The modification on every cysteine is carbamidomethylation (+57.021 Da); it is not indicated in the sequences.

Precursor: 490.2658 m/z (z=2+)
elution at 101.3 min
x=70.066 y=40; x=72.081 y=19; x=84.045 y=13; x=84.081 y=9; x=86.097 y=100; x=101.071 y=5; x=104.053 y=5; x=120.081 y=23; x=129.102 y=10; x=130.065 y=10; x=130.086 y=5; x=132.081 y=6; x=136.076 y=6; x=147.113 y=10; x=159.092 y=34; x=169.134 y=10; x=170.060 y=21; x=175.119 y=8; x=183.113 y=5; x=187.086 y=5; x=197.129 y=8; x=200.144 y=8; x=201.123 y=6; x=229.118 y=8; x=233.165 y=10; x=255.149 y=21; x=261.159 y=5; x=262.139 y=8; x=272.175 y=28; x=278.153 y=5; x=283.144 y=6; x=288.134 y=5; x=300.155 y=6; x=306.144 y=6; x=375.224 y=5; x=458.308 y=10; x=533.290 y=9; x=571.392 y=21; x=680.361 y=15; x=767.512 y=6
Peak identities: L/I immonium (86.097) | W immonium (159.092) | a2+ (272.175) | F immonium (120.081) | y6+ (680.361) | y1-H2O+ (129.102) | internal-LF-CO (233.165) | y1+ (147.113) | K-NH3 immonium (84.081) | y5+ (533.290) | y2+ (262.139) | internal-FGT (306.144) | y1-NH3+ (130.086) | y3+ (375.224) | internal-LF (261.159) | internal-FGT-H2O (288.134)
Peptide call: WLFGTIDK [high]
PTMs: none
Formula: C48H70N10O12
Calculated mass: 978.5175 Da
Mass error: -0.4 ppm
Intensity explained: 52%
Bonds covered: 5 of 7
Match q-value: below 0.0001
Probable co-eluting peptide: IDAASDQPVLAVLR, charge 3, m/z 489.94; its peaks: y1+ (175.119) | b2+ (229.118) | b3+ (300.155) | y4+ (458.308) | y5+ (571.392) | y7+ (767.512)

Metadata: Taxon: Dicentrarchus labrax. The digesting enzyme was trypsin. The instrument used was Q Exactive.